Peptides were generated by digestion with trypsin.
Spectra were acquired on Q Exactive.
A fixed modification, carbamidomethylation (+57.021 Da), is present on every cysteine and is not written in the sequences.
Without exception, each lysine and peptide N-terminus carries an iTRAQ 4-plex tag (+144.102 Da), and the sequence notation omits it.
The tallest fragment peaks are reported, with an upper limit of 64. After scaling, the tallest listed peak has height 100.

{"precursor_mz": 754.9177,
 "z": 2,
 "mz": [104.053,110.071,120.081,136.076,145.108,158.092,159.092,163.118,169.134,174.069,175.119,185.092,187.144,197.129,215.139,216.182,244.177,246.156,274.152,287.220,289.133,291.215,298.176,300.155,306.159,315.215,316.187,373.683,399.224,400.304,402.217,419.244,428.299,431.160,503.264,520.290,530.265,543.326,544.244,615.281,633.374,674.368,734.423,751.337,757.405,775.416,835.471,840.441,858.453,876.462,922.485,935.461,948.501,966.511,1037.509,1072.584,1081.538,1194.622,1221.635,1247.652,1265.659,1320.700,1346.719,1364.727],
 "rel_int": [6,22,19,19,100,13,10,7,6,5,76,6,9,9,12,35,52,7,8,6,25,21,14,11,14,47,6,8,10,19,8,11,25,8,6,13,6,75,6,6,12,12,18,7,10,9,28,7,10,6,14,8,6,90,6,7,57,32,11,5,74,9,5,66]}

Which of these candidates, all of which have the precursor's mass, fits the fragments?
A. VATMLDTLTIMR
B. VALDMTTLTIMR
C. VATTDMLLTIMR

Choice B, VALDMTTLTIMR. Per candidate, the matched b and y ions number 12 for A, 18 for B and 10 for C.

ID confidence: 0.99
Fragment matches: Imm-M (104.053), whole tag (145.108), y1-17 (158.092), y1 (175.119), internal TL-28 (187.144), internal TL-18 (197.129), internal TL (215.139), a1 (216.182), b1 (244.177), a2 (287.220), y2-17 (289.133), internal TTL-18 (298.176), internal ALD (300.155), y2 (306.159), b2 (315.215), internal TTL (316.187), a3 (400.304), y3-17 (402.217), y3 (419.244), b3 (428.299), y4-17 (503.264), y4 (520.290), b4 (543.326), y5 (633.374), b5 (674.368), y6 (734.423), b6-18 (757.405), b6 (775.416), y7 (835.471), b7-18 (858.453), b7 (876.462), y8-18 (948.501), y8 (966.511), b9-18 (1072.584), y9 (1081.538), y10 (1194.622), y11-18 (1247.652), y11 (1265.659)